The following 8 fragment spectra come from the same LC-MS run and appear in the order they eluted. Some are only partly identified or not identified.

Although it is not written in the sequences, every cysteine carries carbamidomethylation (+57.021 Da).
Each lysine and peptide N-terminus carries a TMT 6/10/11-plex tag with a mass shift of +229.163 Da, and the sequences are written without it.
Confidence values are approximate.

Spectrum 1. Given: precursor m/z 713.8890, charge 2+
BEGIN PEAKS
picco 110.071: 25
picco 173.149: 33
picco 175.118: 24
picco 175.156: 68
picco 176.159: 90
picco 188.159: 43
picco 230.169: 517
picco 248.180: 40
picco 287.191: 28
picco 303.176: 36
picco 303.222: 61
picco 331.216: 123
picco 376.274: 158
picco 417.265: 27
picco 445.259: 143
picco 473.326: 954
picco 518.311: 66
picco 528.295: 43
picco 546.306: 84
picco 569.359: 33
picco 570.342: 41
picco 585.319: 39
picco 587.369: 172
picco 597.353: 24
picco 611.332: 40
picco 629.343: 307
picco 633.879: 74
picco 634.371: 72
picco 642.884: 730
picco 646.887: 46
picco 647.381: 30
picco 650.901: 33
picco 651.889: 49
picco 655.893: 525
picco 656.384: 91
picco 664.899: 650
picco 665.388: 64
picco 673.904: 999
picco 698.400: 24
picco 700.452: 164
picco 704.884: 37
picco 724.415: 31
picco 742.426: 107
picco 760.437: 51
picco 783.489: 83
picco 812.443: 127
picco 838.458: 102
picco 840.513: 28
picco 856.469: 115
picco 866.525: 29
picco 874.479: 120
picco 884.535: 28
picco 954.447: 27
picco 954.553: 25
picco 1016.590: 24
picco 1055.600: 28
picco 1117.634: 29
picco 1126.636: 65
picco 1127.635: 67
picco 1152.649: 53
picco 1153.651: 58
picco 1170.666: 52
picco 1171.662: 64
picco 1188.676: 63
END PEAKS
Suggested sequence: TNTT[+79.9663]LNPK
Estimated confidence: firm, 98%
Fragment annotation: y1 = 376.274; y2 = 473.326; y3 = 587.369; y4 = 700.452; b1 = 331.216; b2 = 445.259; b3 = 546.306; b6 = 954.447; y3-H2O = 569.359; y3-NH3 = 570.342; y5-H3PO4 = 783.489; y6-H3PO4 = 884.535; b3-H2O = 528.295; b4-H3PO4 = 629.343; b5-H3PO4 = 742.426; b6-H3PO4 = 856.469; a1 = 303.222; a2 = 417.265; a3 = 518.311; precursor-H3PO4²⁺ = 664.899; precursor-H2O²⁺ = 704.884; intact tag = 230.169

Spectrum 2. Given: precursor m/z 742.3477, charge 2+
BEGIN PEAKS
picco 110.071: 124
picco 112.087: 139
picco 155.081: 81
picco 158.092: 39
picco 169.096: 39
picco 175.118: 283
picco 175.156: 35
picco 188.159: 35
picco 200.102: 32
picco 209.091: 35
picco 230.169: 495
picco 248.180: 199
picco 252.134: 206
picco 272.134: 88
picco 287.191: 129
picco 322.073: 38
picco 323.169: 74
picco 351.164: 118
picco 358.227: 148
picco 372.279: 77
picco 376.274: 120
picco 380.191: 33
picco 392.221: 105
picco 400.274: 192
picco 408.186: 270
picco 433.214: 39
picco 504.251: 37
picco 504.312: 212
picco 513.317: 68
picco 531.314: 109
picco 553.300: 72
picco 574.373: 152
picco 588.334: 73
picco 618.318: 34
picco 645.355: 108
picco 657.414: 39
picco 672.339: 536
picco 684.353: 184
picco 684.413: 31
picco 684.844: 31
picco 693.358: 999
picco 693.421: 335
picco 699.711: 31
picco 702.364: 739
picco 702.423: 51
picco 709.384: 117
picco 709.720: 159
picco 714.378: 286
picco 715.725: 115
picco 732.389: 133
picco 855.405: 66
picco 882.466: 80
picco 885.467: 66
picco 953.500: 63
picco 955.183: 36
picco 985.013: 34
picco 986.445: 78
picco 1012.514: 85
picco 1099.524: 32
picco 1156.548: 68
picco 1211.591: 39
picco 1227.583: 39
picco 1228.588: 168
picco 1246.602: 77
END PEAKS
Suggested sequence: GLMGGS[+79.9663]PAAGSNR
Estimated confidence: firm, 99%
Fragment annotation: y1 = 175.118; y4 = 433.214; y5 = 504.251; y7 = 672.339; b1 = 287.191; b2 = 400.274; b3 = 531.314; b4 = 588.334; b5 = 645.355; y1-NH3 = 158.092; y2-NH3 = 272.134; y10-H3PO4 = 855.405; y11-H3PO4 = 986.445; y12-H3PO4 = 1099.524; b6-H3PO4 = 714.378; b8-H3PO4 = 882.466; b9-H3PO4 = 953.500; b12-H3PO4 = 1211.591; a2 = 372.279; precursor-H3PO4²⁺ = 693.358; int AAG = 200.102; imm(R-NH3) = 112.087; intact tag = 230.169

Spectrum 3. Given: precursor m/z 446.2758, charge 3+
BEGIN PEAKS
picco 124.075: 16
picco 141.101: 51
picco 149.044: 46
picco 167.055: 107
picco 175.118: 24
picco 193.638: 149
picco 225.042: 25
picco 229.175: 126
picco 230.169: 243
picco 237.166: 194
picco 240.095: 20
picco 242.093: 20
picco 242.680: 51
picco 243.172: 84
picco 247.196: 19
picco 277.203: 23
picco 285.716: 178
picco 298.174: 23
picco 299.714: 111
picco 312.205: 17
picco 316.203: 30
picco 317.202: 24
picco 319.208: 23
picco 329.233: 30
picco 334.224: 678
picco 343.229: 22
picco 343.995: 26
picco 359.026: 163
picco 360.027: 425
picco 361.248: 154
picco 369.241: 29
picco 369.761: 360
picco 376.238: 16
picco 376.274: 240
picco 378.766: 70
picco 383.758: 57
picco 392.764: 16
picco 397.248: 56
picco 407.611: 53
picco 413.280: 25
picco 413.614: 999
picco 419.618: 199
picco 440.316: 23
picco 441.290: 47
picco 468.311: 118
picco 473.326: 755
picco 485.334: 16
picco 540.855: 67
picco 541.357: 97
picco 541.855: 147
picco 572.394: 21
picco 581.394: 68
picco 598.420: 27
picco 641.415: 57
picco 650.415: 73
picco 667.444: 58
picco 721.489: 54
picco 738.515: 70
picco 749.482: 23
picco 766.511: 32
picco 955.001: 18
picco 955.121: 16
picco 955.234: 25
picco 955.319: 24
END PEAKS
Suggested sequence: RVIS[+79.9663]VPK
Estimated confidence: firm, 99%
Fragment annotation: y1 = 376.274; y2 = 473.326; y2²⁺ = 237.166; y3 = 572.394; b1²⁺ = 193.638; b2 = 485.334; b2²⁺ = 243.172; b3 = 598.420; b3²⁺ = 299.714; y4-H3PO4 = 641.415; b2-NH3 = 468.311; b3-NH3 = 581.394; b4-H3PO4 = 667.444; b4-H3PO4²⁺ = 334.224; b5-H3PO4 = 766.511; b5-H3PO4²⁺ = 383.758; precursor-H3PO4³⁺ = 413.614; intact tag = 230.169

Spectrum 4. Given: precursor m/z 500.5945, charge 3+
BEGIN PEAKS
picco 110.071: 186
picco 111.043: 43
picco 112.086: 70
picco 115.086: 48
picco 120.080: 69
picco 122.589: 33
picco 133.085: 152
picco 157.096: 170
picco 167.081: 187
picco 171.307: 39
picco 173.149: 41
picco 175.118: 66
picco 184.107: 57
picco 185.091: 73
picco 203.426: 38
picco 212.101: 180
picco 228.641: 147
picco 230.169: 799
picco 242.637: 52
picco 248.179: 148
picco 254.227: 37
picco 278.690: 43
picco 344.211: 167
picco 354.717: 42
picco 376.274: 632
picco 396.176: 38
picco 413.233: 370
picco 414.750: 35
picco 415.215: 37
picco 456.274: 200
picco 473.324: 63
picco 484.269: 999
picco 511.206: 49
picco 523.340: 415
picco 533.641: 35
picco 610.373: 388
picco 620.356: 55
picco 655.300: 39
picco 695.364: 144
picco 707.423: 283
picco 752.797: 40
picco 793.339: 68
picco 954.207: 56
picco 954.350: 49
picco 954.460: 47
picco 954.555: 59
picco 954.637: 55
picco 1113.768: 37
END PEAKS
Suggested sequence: NS[+79.9663]APNPSFK
Estimated confidence: firm, 99%
Fragment annotation: y1 = 376.274; y2 = 523.340; y3 = 610.373; y4 = 707.423; b1 = 344.211; b2 = 511.206; b5 = 793.339; b2-H3PO4 = 413.233; b3-H3PO4 = 484.269; b5-H3PO4 = 695.364; int PS-CO = 157.096; int PS-H2O = 167.081; int PN-CO = 184.107; int PS = 185.091; int PN = 212.101; imm(F) = 120.080; intact tag = 230.169

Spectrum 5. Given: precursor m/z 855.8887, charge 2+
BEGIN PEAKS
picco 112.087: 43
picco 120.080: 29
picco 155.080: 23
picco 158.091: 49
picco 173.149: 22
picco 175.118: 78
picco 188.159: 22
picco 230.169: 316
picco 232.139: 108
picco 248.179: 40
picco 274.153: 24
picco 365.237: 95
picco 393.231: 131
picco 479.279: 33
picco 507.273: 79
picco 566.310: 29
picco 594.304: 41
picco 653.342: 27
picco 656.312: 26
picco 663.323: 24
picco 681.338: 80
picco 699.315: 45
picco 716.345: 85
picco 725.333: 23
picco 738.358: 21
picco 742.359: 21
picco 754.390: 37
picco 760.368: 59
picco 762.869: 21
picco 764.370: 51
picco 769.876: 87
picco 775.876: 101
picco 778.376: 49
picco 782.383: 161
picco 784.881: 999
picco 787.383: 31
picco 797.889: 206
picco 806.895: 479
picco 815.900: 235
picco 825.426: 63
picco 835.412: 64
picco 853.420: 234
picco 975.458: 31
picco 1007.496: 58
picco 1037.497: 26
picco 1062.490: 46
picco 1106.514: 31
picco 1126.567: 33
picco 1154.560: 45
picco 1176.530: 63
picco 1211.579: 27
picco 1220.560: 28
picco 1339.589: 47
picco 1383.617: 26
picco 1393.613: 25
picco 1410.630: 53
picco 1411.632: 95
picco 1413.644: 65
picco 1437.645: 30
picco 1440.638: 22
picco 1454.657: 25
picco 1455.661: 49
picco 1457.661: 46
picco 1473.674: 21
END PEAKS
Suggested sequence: YNSSTAPGFGTS[+79.9663]GR
Estimated confidence: fair, 70%
Runners-up: YNSSTAPGFGT[+79.9663]SGR [speculative, 25%]
The doubt is over which residue is modified.
Fragment annotation (top candidate): y1 = 175.118; y2 = 232.139; b1 = 393.231; b2 = 507.273; b3 = 594.304; b4 = 681.338; b5 = 782.383; b6 = 853.420; b8 = 1007.496; b9 = 1154.560; b10 = 1211.579; y1-NH3 = 158.091; y8-H3PO4 = 760.368; y12-H3PO4 = 1106.514; y13-H3PO4 = 1220.560; b4-H2O = 663.323; b5-H2O = 764.370; b6-H2O = 835.412; a1 = 365.237; a2 = 479.279; a3 = 566.310; a4 = 653.342; a5 = 754.390; a6 = 825.426; a9 = 1126.567; precursor-H3PO4²⁺ = 806.895; imm(R-NH3) = 112.087; imm(F) = 120.080; intact tag = 230.169

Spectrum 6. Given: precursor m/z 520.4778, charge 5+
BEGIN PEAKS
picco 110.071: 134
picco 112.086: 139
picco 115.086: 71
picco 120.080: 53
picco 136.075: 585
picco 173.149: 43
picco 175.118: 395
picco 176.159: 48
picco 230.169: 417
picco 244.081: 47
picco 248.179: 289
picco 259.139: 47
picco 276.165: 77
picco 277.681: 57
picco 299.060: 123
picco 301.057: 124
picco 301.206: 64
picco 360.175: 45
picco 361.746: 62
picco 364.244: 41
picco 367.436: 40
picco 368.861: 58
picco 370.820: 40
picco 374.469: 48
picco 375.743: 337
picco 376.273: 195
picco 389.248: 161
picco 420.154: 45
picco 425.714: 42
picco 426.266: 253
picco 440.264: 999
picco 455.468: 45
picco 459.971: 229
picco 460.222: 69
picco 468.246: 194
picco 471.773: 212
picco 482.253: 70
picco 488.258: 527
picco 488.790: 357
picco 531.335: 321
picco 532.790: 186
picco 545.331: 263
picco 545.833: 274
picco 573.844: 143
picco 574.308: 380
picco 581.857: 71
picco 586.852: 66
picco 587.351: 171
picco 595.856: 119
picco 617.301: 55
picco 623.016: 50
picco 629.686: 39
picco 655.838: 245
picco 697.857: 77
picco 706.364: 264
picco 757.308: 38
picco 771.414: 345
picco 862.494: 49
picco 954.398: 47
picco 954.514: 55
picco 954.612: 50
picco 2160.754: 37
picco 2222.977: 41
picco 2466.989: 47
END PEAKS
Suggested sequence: APRPVEPLTYT[+79.9663]HRPGPMITR
Estimated confidence: firm, 98%
Fragment annotation: y1 = 175.118; y2 = 276.165; y3 = 389.248; y7 = 771.414; y9²⁺ = 532.790; b1 = 301.206; b3²⁺ = 277.681; b5²⁺ = 375.743; b6²⁺ = 440.264; b7²⁺ = 488.790; b8²⁺ = 545.331; b9²⁺ = 595.856; y2-NH3 = 259.139; y10-H3PO4²⁺ = 574.308; y11-H3PO4²⁺ = 655.838; y12-H3PO4²⁺ = 706.364; b6-NH3 = 862.494; b9-H2O²⁺ = 586.852; imm(H) = 110.071; imm(R-NH3) = 112.086; imm(Y) = 136.075; intact tag = 230.169; b8²⁺ isotope = 545.833

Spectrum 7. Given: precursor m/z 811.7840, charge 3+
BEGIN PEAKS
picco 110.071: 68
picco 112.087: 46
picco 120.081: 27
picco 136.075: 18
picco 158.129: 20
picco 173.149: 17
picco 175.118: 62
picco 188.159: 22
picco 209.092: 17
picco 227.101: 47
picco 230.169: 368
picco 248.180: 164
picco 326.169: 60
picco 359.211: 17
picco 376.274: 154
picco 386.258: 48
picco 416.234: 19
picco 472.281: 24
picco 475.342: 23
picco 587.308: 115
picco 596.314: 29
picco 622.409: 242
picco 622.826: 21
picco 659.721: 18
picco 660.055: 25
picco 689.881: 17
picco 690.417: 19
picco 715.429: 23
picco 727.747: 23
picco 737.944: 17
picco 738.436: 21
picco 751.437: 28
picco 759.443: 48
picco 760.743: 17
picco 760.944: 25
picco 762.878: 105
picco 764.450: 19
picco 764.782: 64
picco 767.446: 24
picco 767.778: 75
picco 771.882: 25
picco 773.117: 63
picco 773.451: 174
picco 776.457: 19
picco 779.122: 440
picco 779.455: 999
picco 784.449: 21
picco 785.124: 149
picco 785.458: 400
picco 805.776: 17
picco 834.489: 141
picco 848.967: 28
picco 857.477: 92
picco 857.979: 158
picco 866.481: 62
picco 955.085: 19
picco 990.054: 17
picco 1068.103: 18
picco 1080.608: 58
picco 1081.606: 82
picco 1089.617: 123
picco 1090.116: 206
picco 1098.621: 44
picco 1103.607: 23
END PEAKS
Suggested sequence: ETVRS[+79.9663]TASTKPDFVK
Estimated confidence: fair, 75%
Runners-up: ETVRST[+79.9663]ASTKPDFVK [speculative, 15%]
The doubt is over which residue is modified.
Fragment annotation (top candidate): y1 = 376.274; y2 = 475.342; y3 = 622.409; y5 = 834.489; y8²⁺ = 690.417; y10²⁺ = 776.457; b1 = 359.211; b4 = 715.429; y10-H2O²⁺ = 767.446; b5-H3PO4 = 784.449; b10-H3PO4²⁺ = 751.437; b12-H3PO4²⁺ = 857.477; precursor-H3PO4³⁺ = 779.122; precursor-H2O³⁺ = 805.776; imm(R-NH3) = 112.087; imm(F) = 120.081; intact tag = 230.169; precursor-H3PO4³⁺ isotope = 779.455; b12-H3PO4²⁺ isotope = 857.979

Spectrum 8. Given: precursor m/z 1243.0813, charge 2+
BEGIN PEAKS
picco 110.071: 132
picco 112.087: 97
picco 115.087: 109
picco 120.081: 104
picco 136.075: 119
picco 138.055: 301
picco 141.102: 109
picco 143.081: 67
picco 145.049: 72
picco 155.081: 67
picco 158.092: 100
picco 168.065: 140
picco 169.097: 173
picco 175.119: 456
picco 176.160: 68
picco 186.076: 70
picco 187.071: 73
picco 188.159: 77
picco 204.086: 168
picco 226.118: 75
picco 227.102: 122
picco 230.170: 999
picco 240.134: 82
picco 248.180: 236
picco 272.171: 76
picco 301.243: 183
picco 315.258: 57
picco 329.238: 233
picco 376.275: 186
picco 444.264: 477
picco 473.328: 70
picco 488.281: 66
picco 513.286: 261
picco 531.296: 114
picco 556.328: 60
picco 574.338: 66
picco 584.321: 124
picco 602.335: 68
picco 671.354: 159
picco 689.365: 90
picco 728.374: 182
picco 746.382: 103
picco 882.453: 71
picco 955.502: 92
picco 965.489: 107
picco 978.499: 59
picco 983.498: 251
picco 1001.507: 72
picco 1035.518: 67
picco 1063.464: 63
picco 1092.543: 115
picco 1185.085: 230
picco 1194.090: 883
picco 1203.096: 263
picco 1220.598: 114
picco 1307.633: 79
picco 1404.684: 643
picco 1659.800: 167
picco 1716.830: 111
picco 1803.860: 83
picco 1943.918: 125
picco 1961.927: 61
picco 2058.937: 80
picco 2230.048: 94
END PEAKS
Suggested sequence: VDSAS[+79.9663]GPGTPSGAGGGGASFAALER
Estimated confidence: fair, 80%
Runners-up: VDSASGPGT[+79.9663]PSGAGGGGASFAALER [speculative, 15%]
The doubt is over which residue is modified.
Fragment annotation (top candidate): y1 = 175.119; y4 = 488.281; y10 = 978.499; y11 = 1035.518; y12 = 1092.543; y14 = 1220.598; y15 = 1307.633; y16 = 1404.684; y19 = 1659.800; y20 = 1716.830; b1 = 329.238; b2 = 444.264; b3 = 531.296; b4 = 602.335; y1-NH3 = 158.092; y6-NH3 = 689.365; y23-H3PO4 = 1943.918; y24-H3PO4 = 2058.937; b3-H2O = 513.286; b4-H2O = 584.321; b5-H3PO4 = 671.354; b6-H3PO4 = 728.374; b8-H3PO4 = 882.453; b9-H3PO4 = 983.498; b9-H2O = 1063.464; a1 = 301.243; a4 = 574.338; precursor-H3PO4²⁺ = 1194.090; int AA-CO = 115.087; int AA = 143.081; int GP = 155.081; imm(R-NH3) = 112.087; imm(F) = 120.081; intact tag = 230.170

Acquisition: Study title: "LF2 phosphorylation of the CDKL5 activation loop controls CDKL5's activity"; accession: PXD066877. In terms of species, the sample is from Chlamydomonas reinhardtii. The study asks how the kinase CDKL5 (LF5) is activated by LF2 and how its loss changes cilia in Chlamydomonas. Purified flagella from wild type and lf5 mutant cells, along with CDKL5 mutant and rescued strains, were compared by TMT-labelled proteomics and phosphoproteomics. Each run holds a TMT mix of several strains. Conditions of this sample: method: TMT 6-plex, Q Exactive Plus. Protein digestion was performed with trypsin. Dissociation method: HCD.